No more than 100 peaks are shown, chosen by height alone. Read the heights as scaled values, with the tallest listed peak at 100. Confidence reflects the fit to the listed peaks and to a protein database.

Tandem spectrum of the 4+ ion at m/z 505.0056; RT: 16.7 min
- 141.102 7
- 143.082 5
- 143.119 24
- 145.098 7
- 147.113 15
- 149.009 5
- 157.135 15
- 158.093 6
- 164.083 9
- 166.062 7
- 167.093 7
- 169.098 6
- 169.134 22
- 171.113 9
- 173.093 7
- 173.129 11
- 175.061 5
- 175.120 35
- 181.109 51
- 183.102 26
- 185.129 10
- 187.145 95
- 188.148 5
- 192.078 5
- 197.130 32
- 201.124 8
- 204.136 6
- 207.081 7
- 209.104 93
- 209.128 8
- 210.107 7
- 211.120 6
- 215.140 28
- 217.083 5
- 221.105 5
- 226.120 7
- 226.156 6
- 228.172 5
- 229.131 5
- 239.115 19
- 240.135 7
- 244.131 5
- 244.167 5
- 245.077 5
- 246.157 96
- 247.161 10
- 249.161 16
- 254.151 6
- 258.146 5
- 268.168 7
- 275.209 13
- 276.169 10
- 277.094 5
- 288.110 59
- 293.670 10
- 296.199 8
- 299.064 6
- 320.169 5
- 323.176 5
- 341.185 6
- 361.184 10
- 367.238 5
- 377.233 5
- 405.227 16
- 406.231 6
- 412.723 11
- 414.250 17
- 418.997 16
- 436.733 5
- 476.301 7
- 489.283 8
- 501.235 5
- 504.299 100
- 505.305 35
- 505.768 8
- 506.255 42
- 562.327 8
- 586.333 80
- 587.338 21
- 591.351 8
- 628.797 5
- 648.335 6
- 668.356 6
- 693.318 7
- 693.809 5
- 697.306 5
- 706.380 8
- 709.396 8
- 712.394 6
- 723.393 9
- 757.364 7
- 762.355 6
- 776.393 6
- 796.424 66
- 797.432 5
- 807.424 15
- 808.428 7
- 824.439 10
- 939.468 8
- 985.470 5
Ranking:
  HAPVVKEDMADTHPKDAR [confident, 99%]
Formula: C85H137N27O28S
Cleavages seen: 13 of 17
From protein: Putative hydroxylamine oxidoreductase hao (hao, Q1Q7J1)
Measured neutral mass: 2015.993 Da
Interpreted peaks:
| m/z | ion |
|---|---|
| 175.12 | y1 |
| 246.16 | y2 |
| 361.18 | y3 |
| 489.28 | y4 |
| 586.33 | y5 |
| 293.67 | y5++ |
| 723.39 | y6 |
| 824.44 | y7 |
| 412.72 | y7++ |
| 939.47 | y8 |
| 628.80 | y11++ |
| 693.32 | y12++ |
| 757.36 | y13++ |
| 209.10 | b2 |
| 405.23 | b4 |
| 158.09 | y1-NH3 |
| 229.13 | y2-NH3 |
| 181.11 | a2 |
| 377.23 | a4 |
| 268.17 | internal-APV |
| 296.20 | internal-PVV |
| 341.19 | internal-PKD |
| 367.24 | internal-APVV |
| 210.11 | b2 M+1 |
| 247.16 | y2 M+1 |
| 406.23 | b4 M+1 |
| 587.34 | y5 M+1 |

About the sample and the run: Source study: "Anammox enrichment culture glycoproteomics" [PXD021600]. The study covers Candidatus Kuenenia stuttgartensis and Candidatus Brocadia sapporoensis. Experimental condition: material: enrichment culture biomass. Cleaved with trypsin. Mass spectrometer: Q Exactive. Fragmentation method: HCD.